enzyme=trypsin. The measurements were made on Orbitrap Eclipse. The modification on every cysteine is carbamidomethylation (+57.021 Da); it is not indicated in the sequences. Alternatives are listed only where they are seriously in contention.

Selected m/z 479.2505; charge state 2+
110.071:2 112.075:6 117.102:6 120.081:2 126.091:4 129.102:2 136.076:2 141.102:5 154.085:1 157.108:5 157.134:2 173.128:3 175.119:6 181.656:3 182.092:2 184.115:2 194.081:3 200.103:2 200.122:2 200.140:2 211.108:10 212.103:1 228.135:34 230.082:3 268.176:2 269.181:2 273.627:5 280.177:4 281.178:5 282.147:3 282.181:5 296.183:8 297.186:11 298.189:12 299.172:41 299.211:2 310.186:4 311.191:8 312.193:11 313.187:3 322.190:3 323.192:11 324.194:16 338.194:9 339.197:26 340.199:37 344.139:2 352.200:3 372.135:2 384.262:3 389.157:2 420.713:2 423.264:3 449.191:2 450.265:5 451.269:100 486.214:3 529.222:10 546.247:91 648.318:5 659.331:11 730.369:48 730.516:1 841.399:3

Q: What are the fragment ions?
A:
y1 +R 175.119
y4 +GGC 449.191
y5 +P 546.247
y5++ 273.627
y6 +I 659.331
y7 +A 730.369
b2 +VQ 228.135
b3 +A 299.172
y1-H2O 157.108
y5-NH3 529.222
y8-NH3 841.399
b2-NH3 211.108
b3-NH3 282.147
a2 200.140
internal-QA 200.103
internal-PGG 212.103
internal-AIP 282.181
internal-QAI 313.187
internal-PGGC 372.135

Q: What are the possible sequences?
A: VQAIPGGCR
Confidence in the match: high, 99%
Other candidates: none

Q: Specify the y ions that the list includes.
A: y1, y4, y5, y6 and y7.